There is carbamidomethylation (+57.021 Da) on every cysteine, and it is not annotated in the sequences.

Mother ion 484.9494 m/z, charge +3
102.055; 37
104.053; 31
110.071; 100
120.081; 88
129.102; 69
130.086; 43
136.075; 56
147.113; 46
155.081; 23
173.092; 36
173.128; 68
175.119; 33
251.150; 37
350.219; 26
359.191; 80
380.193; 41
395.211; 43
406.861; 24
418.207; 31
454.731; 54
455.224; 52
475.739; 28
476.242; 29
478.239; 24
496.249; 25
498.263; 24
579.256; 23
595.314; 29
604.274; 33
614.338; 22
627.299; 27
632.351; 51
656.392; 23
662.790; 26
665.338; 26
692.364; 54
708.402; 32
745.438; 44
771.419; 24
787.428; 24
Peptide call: FRQLSILVHPDK
ID confidence: confident, 99%
Formula: C67H109N19O17 | Intensity explained: 43% | Backbone bonds with an ion: 6 of 11 | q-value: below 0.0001 | Protein match: DnaJ homolog subfamily C member 8 (Dnajc8, Q6NZB0) | Taxon: Mus musculus | Order taken from the database: F1-S5, P10-D11
Fragment assignments: 110.071 = imm H; 120.081 = imm F; 129.102 = y1-H2O; 130.086 = y1-NH3; 147.113 = y1; 350.219 = int(LVH); 359.191 = y3; 478.239 = y4-H2O; 496.249 = y4; 595.314 = y5; 614.338 = b5-H2O; 632.351 = b5; 708.402 = y6; 745.438 = b6

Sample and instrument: The sample was sourced from Mus musculus. Conditions of this sample: material: retina; genotype: wild type; health: healthy; time: postnatal day 38; setting: dark rearing to postnatal day 28, then cyclic light rearing for 9 days; sex: male. Digested with trypsin. Fragmentation: HCD; instrument: Q Exactive.